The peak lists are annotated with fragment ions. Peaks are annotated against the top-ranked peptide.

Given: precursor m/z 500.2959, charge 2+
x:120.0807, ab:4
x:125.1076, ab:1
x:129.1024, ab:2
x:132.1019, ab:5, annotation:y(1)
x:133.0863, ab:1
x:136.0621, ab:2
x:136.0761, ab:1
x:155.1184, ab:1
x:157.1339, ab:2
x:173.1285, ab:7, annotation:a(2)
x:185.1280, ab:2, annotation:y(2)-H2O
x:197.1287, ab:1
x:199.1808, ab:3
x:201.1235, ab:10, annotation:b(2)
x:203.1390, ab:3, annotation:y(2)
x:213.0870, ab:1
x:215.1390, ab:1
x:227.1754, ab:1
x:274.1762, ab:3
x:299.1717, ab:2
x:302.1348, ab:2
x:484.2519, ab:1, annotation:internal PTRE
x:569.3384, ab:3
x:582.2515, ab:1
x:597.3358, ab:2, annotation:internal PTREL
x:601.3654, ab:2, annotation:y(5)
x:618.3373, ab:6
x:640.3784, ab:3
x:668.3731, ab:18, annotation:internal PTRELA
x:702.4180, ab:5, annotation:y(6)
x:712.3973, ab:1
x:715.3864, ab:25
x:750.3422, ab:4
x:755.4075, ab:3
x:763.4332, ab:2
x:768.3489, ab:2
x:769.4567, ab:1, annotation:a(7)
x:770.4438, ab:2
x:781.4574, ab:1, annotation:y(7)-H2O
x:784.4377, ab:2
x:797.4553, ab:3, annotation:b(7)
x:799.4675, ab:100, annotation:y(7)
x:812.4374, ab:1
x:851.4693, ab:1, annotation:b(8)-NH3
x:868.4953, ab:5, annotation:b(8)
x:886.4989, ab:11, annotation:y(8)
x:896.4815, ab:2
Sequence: LSPTRELAL
Assignment confidence: 98%
Formula: C44H78N12O14
Calculated mass: 998.5760 Da
Precursor mass error: +1.2 ppm
From protein: ATP-dependent RNA helicase DDX54 (DDX54, Q8TDD1)
Residues: 172-180
Species: Homo sapiens
Measured neutral mass: 998.577 Da

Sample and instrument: Sampled organism(s): Homo sapiens. Sample details: material: primary tumor tissue (colon); clinical group: colorectal adenocarcinoma; extract: HLA class I peptides (W6/32 immunoprecipitation). Enzyme field: none; sample not digested. The data come from Orbitrap Ascend.